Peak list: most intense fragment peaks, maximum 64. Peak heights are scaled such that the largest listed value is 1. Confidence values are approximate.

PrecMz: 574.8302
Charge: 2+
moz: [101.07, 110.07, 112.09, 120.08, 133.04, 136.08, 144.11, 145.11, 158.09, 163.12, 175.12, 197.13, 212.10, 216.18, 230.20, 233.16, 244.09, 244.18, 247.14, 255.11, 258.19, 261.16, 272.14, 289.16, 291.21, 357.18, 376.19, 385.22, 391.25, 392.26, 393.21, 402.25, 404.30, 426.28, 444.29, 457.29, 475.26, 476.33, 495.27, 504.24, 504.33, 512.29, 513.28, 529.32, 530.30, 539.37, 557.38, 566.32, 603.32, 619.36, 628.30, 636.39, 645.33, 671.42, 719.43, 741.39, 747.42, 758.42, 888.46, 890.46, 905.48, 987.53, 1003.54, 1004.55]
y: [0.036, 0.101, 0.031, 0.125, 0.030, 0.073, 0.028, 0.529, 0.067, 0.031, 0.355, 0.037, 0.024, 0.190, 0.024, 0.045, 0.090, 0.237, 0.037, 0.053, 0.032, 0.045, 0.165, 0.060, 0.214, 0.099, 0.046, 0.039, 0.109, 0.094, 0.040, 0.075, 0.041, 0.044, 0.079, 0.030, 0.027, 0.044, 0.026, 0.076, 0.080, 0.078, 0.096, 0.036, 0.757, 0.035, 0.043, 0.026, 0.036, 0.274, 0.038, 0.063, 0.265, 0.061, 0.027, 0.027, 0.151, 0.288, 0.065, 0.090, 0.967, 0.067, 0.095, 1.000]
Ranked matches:
  [iTRAQ4plex]-VFLDQINR	0.99
PTMs: an iTRAQ 4-plex tag on the N-terminus
Molecular formula: C49[13C]3H85N14[15N]O14
Share of listed intensity explained: 68%
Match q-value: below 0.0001
Protein match: Protein O-glucosyltransferase 1 (Poglut1, Q8BYB9)
Protein positions: 34-41
Taxon: Mus musculus
Observed mass: 1147.646 Da
Residues whose order the peaks leave open: none
Fragment annotation:
* 101.07 = imm. Q
* 112.09 = imm. R-NH3
* 120.08 = imm. F
* 145.11 = whole tag
* 158.09 = y(1)-NH3
* 175.12 = y(1)
* 216.18 = a(1)
* 233.16 = internal FL-CO
* 244.09 = internal DQ
* 244.18 = b(1)
* 261.16 = internal FL
* 272.14 = y(2)-NH3
* 289.16 = y(2)
* 357.18 = internal LDQ
* 376.19 = internal FLD
* 385.22 = y(3)-NH3
* 391.25 = b(2)
* 402.25 = y(3)
* 476.33 = a(3)
* 504.24 = internal FLDQ
* 504.33 = b(3)
* 512.29 = y(4)-H2O
* 513.28 = y(4)-NH3
* 530.30 = y(4)
* 566.32 = p-NH3 2+
* 619.36 = b(4)
* 628.30 = y(5)-NH3
* 645.33 = y(5)
* 741.39 = y(6)-NH3
* 747.42 = b(5)
* 758.42 = y(6)
* 888.46 = y(7)-NH3
* 905.48 = y(7)

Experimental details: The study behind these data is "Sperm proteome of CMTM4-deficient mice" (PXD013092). The biological material was derived from Mus musculus. Sample conditions: material: sperm; itraq mix: Cmtm4 knockout and wild type. Proteolysis: trypsin. These spectra were measured on Q Exactive.